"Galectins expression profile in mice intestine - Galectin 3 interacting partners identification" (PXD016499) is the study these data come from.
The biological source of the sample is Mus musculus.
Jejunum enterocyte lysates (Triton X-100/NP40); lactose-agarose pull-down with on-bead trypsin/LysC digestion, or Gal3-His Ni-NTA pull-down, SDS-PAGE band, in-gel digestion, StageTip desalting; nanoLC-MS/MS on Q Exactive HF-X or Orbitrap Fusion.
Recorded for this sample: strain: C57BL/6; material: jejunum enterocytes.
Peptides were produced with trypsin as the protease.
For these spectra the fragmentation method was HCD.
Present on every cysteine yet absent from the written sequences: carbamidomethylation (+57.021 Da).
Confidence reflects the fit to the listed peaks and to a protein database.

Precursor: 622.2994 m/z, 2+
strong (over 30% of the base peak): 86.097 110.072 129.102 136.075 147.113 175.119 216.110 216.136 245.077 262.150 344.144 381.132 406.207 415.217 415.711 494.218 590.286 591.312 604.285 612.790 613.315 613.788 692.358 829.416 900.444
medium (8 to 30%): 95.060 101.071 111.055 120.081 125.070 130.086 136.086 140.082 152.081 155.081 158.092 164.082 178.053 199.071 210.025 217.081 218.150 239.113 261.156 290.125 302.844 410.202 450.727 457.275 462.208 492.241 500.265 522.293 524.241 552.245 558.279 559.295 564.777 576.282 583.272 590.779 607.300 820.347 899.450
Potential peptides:
1. DEVAHTVTESR, probability 99%
PTMs: none
Chemical formula: C50H82N16O21
Error: +0.2 ppm
Share of listed intensity explained: 44%
Bond coverage: 9 of 10
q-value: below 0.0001
Order not shown by the fragments: T8-E9
Labelled peaks: 175.119 y1 +R | 262.150 y2 +S | 492.241 y4 +TE | 591.312 y5 +V | 692.358 y6 +T | 829.416 y7 +H | 415.217 y7++ | 900.444 y8 +A | 450.727 y8++ | 500.265 y9++ +V | 564.777 y10++ +E | 245.077 b2 +DE | 344.144 b3 +V | 552.245 b5 +AH | 158.092 y1-NH3 | 406.207 y7-H2O++ | 217.081 a2 | 613.788 parent-NH3++ | 239.113 int(HT) | 110.072 imm H